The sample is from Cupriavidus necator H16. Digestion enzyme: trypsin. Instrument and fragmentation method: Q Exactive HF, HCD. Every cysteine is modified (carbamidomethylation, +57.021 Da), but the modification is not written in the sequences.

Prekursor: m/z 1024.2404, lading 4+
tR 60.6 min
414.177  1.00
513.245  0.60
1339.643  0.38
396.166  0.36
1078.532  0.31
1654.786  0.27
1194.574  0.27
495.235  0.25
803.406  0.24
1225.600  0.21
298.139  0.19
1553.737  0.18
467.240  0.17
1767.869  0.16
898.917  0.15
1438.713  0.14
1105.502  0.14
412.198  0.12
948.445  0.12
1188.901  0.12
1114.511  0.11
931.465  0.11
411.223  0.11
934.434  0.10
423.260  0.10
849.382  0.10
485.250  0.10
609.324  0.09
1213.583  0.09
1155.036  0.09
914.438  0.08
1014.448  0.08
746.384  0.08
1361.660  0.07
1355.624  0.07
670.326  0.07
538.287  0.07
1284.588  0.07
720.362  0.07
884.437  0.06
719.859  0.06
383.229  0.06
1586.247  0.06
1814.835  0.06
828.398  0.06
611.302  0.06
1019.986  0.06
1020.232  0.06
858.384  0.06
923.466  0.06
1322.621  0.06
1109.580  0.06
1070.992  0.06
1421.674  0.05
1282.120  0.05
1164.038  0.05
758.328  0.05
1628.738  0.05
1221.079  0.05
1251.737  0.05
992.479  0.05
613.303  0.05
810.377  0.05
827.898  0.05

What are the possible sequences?
EHFVPEAIAESYASHGAACLSVLTDVNFFQGHADYLK
ID confidence: confident

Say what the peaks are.
414.177 b3, 513.245 b4, 1339.643 y11, 396.166 b3-H2O, 1078.532 y9, 1654.786 y14, 1194.574 y33+++, 495.235 b4-H2O, 803.406 y7, 1225.600 y10, 298.139 internal-PEA, 1553.737 y13, 1767.869 y15, 898.917 b17++, 1438.713 y12, 1105.502 b21-H2O++, 1114.511 b21++, 931.465 y8, 411.223 internal-PEAI, 934.434 b18++, 423.260 y3, 485.250 a4, 609.324 y5, 1155.036 b22-H2O++, 914.438 y8-NH3, 1014.448 b19++, 746.384 y6, 1355.624 b12-H2O, 670.326 y11++, 538.287 y4, 720.362 y12++ 13C, 884.437 y15++, 719.859 y12++, 1586.247 y29++, 828.398 y14++ 13C, 611.302 internal-PEAIAE, 1019.986 prec-NH3++++, 1020.232 prec-NH3++++ 13C, 923.466 b8, 1322.621 y11-NH3, 1070.992 b20++, 1421.674 y12-NH3, 1282.120 y23++, 1164.038 b22++, 613.303 y10++, 810.377 b7, 827.898 y14++

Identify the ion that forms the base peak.
The m/z 414.177 peak is b3, meaning the first 3 residues (EHF), charge 1+.

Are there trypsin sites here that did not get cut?
Zero.